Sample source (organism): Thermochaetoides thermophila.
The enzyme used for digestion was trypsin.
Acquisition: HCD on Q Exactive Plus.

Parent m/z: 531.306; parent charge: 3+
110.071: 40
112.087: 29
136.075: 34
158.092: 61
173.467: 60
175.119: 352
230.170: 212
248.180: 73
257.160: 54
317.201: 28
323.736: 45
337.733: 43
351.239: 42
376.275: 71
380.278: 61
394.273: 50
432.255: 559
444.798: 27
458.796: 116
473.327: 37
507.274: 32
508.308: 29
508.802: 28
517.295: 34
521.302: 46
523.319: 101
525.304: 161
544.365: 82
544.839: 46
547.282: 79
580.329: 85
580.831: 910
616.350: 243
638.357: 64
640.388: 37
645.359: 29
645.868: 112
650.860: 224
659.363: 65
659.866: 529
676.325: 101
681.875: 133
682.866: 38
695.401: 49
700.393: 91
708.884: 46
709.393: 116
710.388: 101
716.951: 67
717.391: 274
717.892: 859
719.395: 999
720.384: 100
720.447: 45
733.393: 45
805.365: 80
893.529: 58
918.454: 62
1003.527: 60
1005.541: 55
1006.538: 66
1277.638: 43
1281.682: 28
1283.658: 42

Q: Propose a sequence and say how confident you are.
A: {"(tmt)-SK(tmt)IEEDASVR": 0.99}

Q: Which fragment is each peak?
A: Imm-R-NH3 (112.087), y1-NH3 (158.092), y1 (175.119), cleaved tag (230.170), y2-NH3 (257.160), b1 (317.201), b2 2+ (337.733), b3 2+ (394.273), y4 (432.255), b4 2+ (458.796), b5 2+ (523.319), precursor-H2O 3+ (525.304), y5 (547.282), b6 2+ (580.831), b7 2+ (616.350), y9 2+ (638.357), b8-H2O 2+ (650.860), b8 2+ (659.866), y6 (676.325), b9-H2O 2+ (700.393), b9 2+ (709.393), y7 (805.365), y8 (918.454)

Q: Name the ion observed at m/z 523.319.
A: The peak at m/z 523.319 comes from b5 2+, that is, the first 5 residues (SKIEE), charge 2+.